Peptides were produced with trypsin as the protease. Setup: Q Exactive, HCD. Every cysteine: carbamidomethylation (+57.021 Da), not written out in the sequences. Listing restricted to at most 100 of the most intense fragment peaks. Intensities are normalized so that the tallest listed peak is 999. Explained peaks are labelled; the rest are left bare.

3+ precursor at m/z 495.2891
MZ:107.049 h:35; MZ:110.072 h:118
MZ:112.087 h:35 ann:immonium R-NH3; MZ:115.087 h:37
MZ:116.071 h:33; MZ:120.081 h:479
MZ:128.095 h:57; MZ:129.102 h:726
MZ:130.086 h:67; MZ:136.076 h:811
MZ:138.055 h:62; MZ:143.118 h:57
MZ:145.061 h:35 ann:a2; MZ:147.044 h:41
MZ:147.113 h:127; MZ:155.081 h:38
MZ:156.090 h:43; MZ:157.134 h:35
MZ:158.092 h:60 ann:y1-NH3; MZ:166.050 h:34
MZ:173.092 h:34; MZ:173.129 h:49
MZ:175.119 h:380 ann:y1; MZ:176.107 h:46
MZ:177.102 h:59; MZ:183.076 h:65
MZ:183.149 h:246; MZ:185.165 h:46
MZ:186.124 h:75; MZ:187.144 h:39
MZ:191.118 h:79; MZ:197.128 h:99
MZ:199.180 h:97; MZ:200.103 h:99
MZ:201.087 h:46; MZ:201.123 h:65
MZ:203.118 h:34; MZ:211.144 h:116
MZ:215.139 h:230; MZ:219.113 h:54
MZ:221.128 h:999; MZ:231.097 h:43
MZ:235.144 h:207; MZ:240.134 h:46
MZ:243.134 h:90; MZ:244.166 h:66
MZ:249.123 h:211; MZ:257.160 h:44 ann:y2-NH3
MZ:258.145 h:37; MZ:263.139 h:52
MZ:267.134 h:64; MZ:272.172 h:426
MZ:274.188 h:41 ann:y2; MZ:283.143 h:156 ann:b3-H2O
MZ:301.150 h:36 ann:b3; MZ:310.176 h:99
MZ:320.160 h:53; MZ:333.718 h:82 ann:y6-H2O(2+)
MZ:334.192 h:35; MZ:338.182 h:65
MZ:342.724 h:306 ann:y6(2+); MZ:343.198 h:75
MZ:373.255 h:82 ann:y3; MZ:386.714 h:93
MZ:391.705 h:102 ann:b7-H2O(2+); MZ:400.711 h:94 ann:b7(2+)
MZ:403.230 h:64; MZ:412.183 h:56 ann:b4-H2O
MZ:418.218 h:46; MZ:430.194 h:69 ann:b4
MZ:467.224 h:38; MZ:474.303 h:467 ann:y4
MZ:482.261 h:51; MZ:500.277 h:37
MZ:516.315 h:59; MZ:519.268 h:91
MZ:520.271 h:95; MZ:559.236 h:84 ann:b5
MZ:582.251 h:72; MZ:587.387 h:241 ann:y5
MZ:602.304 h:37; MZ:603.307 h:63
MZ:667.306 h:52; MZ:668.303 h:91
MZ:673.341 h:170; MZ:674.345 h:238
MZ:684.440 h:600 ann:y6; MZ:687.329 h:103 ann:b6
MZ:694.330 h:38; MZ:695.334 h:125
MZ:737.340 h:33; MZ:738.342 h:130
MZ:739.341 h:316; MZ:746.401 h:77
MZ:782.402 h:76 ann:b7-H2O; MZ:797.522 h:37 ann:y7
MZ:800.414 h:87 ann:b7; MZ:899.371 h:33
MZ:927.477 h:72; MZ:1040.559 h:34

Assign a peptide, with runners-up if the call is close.
DGKEEKLPLTVVR
Confidence: secure

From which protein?
Oligoendopeptidase F (COPRO5265_0395, B5Y7L4, Coprothermobacter proteolyticus), residues 180 to 192.

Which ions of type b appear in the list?
b3, b4, b5, b6 and b7.

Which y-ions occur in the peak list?
y1, y2, y3, y4, y5, y6 and y7.

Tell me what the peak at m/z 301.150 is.
That peak, m/z 301.150, is b3: the first 3 residues (DGK), charge 1+.